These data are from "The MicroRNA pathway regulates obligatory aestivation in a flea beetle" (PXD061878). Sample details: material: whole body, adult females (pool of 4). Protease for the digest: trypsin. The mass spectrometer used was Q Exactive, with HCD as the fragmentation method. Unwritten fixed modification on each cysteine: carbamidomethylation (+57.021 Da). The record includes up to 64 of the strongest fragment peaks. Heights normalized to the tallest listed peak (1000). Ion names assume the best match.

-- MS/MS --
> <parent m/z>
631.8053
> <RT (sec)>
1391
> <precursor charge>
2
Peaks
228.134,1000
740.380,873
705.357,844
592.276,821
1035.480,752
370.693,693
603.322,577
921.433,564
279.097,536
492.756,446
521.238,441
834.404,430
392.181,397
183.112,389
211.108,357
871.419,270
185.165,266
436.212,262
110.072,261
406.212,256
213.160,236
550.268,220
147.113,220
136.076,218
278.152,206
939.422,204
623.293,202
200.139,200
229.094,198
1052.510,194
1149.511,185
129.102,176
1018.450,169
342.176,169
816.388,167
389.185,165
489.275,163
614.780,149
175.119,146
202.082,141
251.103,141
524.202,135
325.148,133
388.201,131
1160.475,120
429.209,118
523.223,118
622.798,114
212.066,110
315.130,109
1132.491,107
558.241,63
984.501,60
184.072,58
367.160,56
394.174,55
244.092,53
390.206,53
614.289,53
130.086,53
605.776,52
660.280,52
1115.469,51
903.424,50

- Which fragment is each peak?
  147.113 (y1), 278.152 (y2), 406.212 (y3), 521.238 (y4), 592.276 (y5), 705.357 (y6), 834.404 (y7), 921.433 (y8), 1035.480 (y9), 1149.511 (y10), 228.134 (b2), 342.176 (b3), 429.209 (b4), 129.102 (y1-H2O), 130.086 (y1-NH3), 388.201 (y3-H2O), 389.185 (y3-NH3), 816.388 (y7-H2O), 903.424 (y8-H2O), 1018.450 (y9-NH3), 1132.491 (y10-NH3), 211.108 (b2-NH3), 325.148 (b3-NH3), 200.139 (a2), 622.798 (p-H2O^2), 623.293 (p-NH3^2), 184.072 (internal-NS-H2O), 202.082 (internal-NS), 229.094 (internal-NN), 244.092 (internal-DQ), 315.130 (internal-ADQ)

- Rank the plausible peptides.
  LNNSELADQMK (confident)

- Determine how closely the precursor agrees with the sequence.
  By calculation the m/z is 631.8059, which means an error of -1.0 ppm.

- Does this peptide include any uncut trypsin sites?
  Missed sites: 0.